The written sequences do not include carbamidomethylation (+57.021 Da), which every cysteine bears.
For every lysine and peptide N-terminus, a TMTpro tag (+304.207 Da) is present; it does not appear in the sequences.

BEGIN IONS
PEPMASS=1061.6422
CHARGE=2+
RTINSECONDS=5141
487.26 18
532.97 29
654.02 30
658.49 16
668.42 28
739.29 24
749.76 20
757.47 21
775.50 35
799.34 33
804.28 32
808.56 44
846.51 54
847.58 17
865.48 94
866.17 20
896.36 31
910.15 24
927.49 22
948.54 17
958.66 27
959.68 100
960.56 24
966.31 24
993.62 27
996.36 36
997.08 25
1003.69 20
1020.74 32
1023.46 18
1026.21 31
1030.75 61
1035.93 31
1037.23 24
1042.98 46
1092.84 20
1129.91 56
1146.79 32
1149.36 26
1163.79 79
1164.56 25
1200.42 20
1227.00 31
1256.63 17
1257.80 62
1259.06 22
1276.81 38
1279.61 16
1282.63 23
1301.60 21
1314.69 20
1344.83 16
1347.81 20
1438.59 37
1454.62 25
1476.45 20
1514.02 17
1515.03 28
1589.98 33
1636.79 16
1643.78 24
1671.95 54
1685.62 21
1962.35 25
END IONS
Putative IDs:
1) VEIEAIAVQGPFIK	firm
PTMs: only the fixed ones
Elemental formula: C87[13C]14H166N18[15N]4O26
Error: +0.2 ppm
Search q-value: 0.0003
Protein: 2-iminobutanoate/2-iminopropanoate deaminase (Rida, P52760)
Position in protein: 121-134
Residues whose order the peaks leave open: V1-E2, P11-I13
Peak assignments: 959.68 (b6), 865.48 (y5), 1163.79 (y8), 1257.80 (b9), 1030.75 (b7), 846.51 (b5), 1671.95 (b13), 808.56 (y4), 1276.81 (y9), 775.50 (b4), 1589.98 (y12), 993.62 (y6), 960.56 (b6 isotope), 739.29 (y11 2+), 757.47 (b4-H2O), 1314.69 (b10), 1347.81 (y10), 1092.84 (y7)

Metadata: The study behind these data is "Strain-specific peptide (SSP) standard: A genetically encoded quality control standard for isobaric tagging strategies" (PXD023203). The origin of the sample is Mus musculus. Conditions of this sample: material: liver; mixed channels: liver from 8 mouse strains (129S1/SvImJ, A/J, C57BL/6J, CAST/EiJ, NOD/ShiLtJ, NZO/HlLtJ, PWK/PhJ, WSB/EiJ). The protein sample was treated with trypsin for digestion. MS2 spectra: CID, acquired on Orbitrap Eclipse. Fragments were measured at unit resolution, so match them within 0.5 m/z.